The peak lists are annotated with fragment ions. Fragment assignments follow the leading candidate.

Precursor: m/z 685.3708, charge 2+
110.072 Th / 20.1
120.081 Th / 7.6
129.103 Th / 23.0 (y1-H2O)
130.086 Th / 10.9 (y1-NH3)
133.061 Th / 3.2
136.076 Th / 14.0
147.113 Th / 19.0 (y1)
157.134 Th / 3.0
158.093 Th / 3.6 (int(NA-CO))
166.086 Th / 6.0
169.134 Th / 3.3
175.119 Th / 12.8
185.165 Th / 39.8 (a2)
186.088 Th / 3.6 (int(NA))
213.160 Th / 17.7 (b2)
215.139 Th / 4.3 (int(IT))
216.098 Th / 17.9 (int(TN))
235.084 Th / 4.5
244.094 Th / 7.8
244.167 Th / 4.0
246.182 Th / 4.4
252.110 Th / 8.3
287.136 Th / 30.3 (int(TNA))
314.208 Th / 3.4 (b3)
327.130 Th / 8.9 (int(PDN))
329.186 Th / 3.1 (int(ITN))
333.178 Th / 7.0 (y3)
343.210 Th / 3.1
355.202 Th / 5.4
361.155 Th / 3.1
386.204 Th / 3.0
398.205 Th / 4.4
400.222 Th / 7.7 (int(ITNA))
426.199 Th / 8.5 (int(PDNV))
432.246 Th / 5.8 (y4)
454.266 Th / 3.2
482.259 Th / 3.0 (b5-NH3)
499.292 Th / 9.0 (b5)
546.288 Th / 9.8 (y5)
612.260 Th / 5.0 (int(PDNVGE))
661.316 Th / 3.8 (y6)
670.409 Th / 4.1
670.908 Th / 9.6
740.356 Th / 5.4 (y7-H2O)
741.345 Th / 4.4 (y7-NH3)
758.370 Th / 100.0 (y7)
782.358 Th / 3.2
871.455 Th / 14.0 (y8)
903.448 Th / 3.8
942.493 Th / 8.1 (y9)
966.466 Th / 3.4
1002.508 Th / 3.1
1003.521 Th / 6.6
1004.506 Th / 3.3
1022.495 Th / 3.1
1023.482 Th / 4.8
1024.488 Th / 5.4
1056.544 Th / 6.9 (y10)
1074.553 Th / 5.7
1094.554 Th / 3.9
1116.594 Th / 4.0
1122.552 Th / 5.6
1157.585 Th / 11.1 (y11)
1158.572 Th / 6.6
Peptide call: VITNAIPDNVGEK - 99%
Molecular formula: C59H100N16O21 | Precursor mass error: +1.6 ppm | Explained intensity: 67% | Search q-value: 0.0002 | Precursor neutral mass: 1368.727 Da

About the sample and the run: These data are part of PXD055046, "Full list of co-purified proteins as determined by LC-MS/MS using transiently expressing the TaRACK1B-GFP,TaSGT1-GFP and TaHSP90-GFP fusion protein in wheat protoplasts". Material from Triticum aestivum was analysed. Sample details: material: protoplasts; genotype: transient expression of TaSGT1-GFP; treatment: bait TaSGT1-GFP; time: 16 h after transfection; extract: immunoprecipitation eluate. Digestion of the proteins employed trypsin. Which fragmentation method? HCD.